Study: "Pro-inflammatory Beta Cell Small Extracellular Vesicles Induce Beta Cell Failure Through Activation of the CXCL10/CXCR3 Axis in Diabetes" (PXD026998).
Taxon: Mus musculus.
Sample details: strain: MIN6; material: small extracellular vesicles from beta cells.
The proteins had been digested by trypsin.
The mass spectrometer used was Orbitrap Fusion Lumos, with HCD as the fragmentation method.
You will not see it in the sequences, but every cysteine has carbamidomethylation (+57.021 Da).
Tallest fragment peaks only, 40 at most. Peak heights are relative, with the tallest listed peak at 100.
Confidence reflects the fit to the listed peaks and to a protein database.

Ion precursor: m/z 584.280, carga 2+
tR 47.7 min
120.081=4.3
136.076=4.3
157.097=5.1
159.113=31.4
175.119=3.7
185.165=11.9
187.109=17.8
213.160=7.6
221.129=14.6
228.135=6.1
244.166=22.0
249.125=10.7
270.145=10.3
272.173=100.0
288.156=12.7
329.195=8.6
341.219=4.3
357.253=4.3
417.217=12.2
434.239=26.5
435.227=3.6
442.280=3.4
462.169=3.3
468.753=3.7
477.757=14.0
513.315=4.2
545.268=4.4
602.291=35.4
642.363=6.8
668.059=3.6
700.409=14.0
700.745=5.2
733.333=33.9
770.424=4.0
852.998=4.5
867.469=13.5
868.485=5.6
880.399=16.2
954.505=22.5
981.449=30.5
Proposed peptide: SVTFMGTGDPR
Estimated confidence: very high, 99%
Modified residues: none
Chemical formula: C49H78N14O17S
Bond coverage: 7 of 10
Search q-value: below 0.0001
Protein's organism: Mus musculus
Peak annotations:
120.081	imm F
159.113	a2
175.119	y1
187.109	b2
221.129	TF-CO internal
249.125	TF internal
270.145	b3-H2O
272.173	y2
288.156	b3
417.217	b4-H2O
435.227	b4
545.268	y5
602.291	y6
733.333	y7
880.399	y8
981.449	y9
Looks chimeric with: IVSPQEALPGR, charge 2, m/z 583.83; its peaks: b2 213.160, y3 329.195, y4 442.280, y5 513.315, y6 642.363, y8 867.469, y9 954.505